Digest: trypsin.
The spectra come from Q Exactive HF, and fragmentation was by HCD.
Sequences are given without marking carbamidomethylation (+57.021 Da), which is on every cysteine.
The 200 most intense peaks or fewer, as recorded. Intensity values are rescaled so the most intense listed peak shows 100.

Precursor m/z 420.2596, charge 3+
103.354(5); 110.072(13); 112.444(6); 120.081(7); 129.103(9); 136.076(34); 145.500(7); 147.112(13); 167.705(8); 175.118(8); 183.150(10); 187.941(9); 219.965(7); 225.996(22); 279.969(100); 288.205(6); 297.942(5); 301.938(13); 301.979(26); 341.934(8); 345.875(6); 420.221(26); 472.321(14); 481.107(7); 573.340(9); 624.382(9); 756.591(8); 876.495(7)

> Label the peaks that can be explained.
ion	m/z
immonium Y	136.08
y1	175.12
y2	288.21
y4	472.32
y10^2	573.34
b6	624.38
y8	876.50

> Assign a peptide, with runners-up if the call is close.
#1 ILRPSGYAIIR (prob. 99%)